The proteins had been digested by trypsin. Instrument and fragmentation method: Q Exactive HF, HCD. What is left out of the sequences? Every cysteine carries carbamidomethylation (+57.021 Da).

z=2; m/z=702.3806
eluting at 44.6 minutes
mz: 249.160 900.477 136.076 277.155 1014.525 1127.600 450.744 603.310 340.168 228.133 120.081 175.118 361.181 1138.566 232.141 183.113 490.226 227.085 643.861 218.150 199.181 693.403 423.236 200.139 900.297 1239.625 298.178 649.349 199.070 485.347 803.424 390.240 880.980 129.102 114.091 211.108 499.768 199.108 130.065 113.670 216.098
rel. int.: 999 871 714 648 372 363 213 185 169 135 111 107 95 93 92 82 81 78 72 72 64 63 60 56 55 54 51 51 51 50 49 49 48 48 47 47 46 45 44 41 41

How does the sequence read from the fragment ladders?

Precursor m/z 702.3806, charge 2+, neutral mass 1402.747 Da.

The y-ion series, read from the C-terminus, with a start of 19.018 (water plus a proton):
y1 175.118: +156.100 = R
y2 232.141: +57.023 = G
y3 361.181: +129.040 = E
y4 490.226: +129.045 = E
y5 603.310: +113.084 = L/I
y7 803.424: +200.114 = a gap, perhaps L/I + S, or T + V
y8 900.477: +97.053 = P
y9 1014.525: +114.048 = N
y10 1127.600: +113.075 = L/I
From: last y ion; to: whole peptide (MH+); difference: 276.15 = a gap, perhaps L/I + Y

b-ion ladder, read starting at the N-terminus, from a single proton (1.007):
b2 277.155: +276.148 = a gap, perhaps L/I + Y
b3 390.240: +113.085 = L/I

Partial sequence: [gap 276.148]LNP[gap 200.114]LEEGR. I and L are not distinguished.

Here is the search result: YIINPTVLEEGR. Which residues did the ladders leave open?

YI weighs 276.147, for the gap of 276.148.
TV weighs 200.116, for the gap of 200.114.
Total: 1402.746 Da calculated, 1402.747 Da from the precursor.

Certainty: 99%
Interpreted peaks: 136.076: Y immonium, 175.118: y1, 199.108: internal-PT, 200.139: internal-IN-CO, 228.133: internal-IN, 232.141: y2, 249.160: a2, 277.155: b2, 298.178: internal-PTV, 361.181: y3, 390.240: b3, 450.744: y8 2+, 490.226: y4, 603.310: y5, 803.424: y7, 900.477: y8, 1014.525: y9, 1127.600: y10